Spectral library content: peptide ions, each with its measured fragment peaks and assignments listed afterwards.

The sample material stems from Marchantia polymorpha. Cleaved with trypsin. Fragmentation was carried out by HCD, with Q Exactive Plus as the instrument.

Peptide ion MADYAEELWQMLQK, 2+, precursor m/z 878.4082
101.071 6 immonium Q
104.053 43 immonium M
120.081 7
129.102 9 y1-H2O
130.069 10
130.086 11 y1-NH3
136.075 20 immonium Y
147.112 20 y1
159.091 8 immonium W
175.089 35 a2
201.086 6 internal AE
203.084 35 b2
235.107 10 internal YA
242.148 8 internal LQ
251.102 20 internal DY-CO
257.160 11 y2-H2O
258.144 19 y2-NH3
270.107 5
275.170 22 y2
279.097 14 internal DY
315.144 10 internal WQ
318.111 100 b3
321.125 5
330.128 7 internal AEE
350.133 26 internal ADY
364.148 6 internal YAE
372.174 5 internal EEL
373.188 7 internal QML
388.254 28 y3
389.145 5
421.170 16 internal ADYA
428.227 6 internal LWQ
446.183 6 internal WQM
453.179 27 a4
476.210 5
479.175 7 internal DYAE
481.174 12 b4
519.294 44 y4
524.219 6 a5
550.213 5
552.210 12 b5
559.267 5 internal LWQM
608.218 5
629.352 6
630.328 14 y5-NH3
647.353 31 y5
679.256 6
681.246 6 b6
721.299 5
792.351 6
810.292 11 b7
833.430 63 y6
923.373 7 b8
930.439 5
946.514 35 y7
980.994 5
1075.556 42 y8
1109.451 5 b9
1186.583 7 y9-H2O
1187.567 5 y9-NH3
1204.598 61 y9
1275.636 54 y10
1438.693 15 y11
1553.731 15 y12
ID confidence: 99%

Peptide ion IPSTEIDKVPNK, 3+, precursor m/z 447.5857
102.055 7 immonium E
116.016 6
120.081 10
129.102 42 y1-H2O
130.086 13 y1-NH3
136.075 8
147.112 20 y1
149.023 9
157.097 15
167.055 14
167.081 5
169.052 5
175.119 9
183.149 8 a2
185.091 17
197.128 9
199.181 8
211.143 6 b2
212.103 11
223.063 5
226.118 7
231.097 6
244.165 31
261.156 8 y2
268.129 8 internal PST-H2O
286.139 5 internal PST
300.118 6
340.196 7 y3-H2O
341.179 8 y3-NH3
343.013 6
358.208 69 y3
359.027 25
361.025 100
397.171 5
409.890 83 y11+++
413.686 17
415.181 17 internal PSTE
419.685 5
422.691 6
428.691 8
431.087 12
437.698 9
457.276 14 y4
513.285 6 y9-H2O++
522.289 11 y9++
528.265 9 b5
565.805 37 y10++
583.208 6
585.368 7 y5
605.326 5 y11-H2O++
614.332 63 y11++
643.288 9 internal PSTEID
667.309 7
686.369 9
700.397 16 y6
771.384 7
773.408 12
780.386 6
813.478 12 y7
852.448 8
870.454 13
942.525 8 y8
1043.569 8 y9
1130.593 7 y10
ID confidence: 99%